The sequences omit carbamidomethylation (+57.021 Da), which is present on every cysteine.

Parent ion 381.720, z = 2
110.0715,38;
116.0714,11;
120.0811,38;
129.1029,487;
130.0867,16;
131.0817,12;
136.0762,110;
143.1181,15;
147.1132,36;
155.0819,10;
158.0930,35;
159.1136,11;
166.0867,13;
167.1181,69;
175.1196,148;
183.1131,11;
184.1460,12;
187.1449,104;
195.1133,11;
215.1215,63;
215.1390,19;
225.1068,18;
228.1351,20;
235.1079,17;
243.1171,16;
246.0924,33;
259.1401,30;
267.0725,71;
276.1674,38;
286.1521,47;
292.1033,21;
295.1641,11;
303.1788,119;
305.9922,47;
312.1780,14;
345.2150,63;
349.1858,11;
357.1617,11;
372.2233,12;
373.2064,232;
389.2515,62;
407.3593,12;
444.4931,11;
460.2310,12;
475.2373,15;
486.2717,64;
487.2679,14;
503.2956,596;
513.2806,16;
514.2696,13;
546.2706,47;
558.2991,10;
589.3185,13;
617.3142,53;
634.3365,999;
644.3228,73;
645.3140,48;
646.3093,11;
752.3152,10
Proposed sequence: KMNLTR (prob. 0.99)
PTMs: none
Formula: C31H59N11O9S
Calculated monoisotopic mass: 761.4218 Da
Explained intensity: 61%
Measured neutral mass: 761.425 Da
Labelled peaks:
- y1-NH3, 158.0930
- y1, 175.1196
- LT-CO internal, 187.1449
- LT internal, 215.1390
- NL internal, 228.1351
- b2-NH3, 243.1171
- MN internal, 246.0924
- y2-NH3, 259.1401
- y2, 276.1674
- b5-NH3++, 286.1521
- b3-NH3, 357.1617
- y3-NH3, 372.2233
- parent-NH3++, 373.2064
- y3, 389.2515
- y4-NH3, 486.2717
- b4, 487.2679
- y4, 503.2956
- y5-NH3, 617.3142
- y5, 634.3365

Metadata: Sampled organism(s): Homo sapiens. The proteins underwent trypsin digestion. The spectra were recorded with HCD fragmentation.